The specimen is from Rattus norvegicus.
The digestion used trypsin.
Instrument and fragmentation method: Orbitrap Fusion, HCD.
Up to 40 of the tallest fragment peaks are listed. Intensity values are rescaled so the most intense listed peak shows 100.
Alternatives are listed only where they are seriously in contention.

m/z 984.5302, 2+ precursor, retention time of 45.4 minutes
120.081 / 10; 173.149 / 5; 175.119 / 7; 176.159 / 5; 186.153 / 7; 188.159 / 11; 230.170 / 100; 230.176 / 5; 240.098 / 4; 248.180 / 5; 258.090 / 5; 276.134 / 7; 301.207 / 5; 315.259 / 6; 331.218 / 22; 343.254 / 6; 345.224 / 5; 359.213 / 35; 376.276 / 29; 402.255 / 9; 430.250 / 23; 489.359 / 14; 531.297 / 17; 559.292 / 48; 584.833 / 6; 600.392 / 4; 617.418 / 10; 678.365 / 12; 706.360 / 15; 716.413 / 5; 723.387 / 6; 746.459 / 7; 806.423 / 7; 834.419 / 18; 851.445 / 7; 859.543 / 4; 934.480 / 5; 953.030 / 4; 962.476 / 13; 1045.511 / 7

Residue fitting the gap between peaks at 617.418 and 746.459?
The spacing comes out at 129.041. That corresponds to glutamate (E), residue mass 129.043.

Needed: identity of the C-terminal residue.
Lysine, i.e. K.

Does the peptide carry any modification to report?
Modified: yes (a TMT 6/10/11-plex tag on the N-terminus, oxidation on M7 and a TMT 6/10/11-plex tag on K12).

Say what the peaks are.
376.276 y1 +K[TMT6plex]; 489.359 y2 +L; 617.418 y3 +Q; 746.459 y4 +E; 859.543 y5 +L; 359.213 b1 +[TMT6plex]-E; 430.250 b2 +A; 559.292 b3 +E; 706.360 b4 +F; 834.419 b5 +Q; 962.476 b6 +Q; 600.392 y3-NH3; 1045.511 b7-CH4SO; 331.218 a1; 402.255 a2; 531.297 a3; 678.365 a4; 806.423 a5; 934.480 a6; 276.134 int(FQ); 120.081 immonium F; 230.170 tag ion

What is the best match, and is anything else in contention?
1) [TMT6plex]-EAEFQQM[Oxidation]LEQLK[TMT6plex]: confident, 99%

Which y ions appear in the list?
y1, y2, y3, y4 and y5.

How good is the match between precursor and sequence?
+1.0 ppm, based on a calculated m/z of 984.5293.

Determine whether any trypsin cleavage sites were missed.
None present.

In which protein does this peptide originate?
Sodium channel protein type 3 subunit alpha (Scn3a, P08104), residues 442 to 453; the same sequence is also encoded elsewhere (other genes: 4).